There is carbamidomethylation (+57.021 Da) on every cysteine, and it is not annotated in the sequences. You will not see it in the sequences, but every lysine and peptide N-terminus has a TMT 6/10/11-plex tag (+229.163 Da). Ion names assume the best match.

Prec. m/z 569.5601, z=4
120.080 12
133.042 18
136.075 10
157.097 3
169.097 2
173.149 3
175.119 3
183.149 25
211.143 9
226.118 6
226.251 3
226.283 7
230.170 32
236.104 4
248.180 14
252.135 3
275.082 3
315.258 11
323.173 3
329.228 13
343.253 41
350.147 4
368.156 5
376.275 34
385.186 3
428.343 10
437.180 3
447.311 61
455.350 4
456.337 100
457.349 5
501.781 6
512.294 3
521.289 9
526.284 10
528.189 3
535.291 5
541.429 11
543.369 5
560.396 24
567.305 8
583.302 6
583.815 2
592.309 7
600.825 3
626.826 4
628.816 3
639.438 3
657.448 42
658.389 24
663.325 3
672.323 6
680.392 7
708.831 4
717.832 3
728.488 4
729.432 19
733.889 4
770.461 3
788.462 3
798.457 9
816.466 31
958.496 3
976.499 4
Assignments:
imm. C(cam)	133.042
internal-AP	169.097
internal-PL-CO	183.149
internal-PL	211.143
intact tag	230.170
internal-NC	275.082
a1	315.258
y4^2	329.228
b1	343.253
y1	376.275
a2	428.343
y2	447.311
b2	456.337
b3	543.369
y3	560.396
y4-H2O	639.438
y4	657.448
y5	728.488
a6	770.461
b6	798.457
Candidate peptides:
- IISN(-17.03)ASCTTNCLAPLAK - 0.65
Precursor neutral mass: 2274.211 Da

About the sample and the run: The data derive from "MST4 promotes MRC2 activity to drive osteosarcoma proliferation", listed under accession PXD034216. The sample material stems from Homo sapiens. Sample conditions: strain: SaOS-2; material: osteosarcoma cells; tmt mix: MST4 overexpression and empty vector control, three replicates each. enzyme=trypsin. Recorded with HCD fragmentation (instrument: Orbitrap Fusion).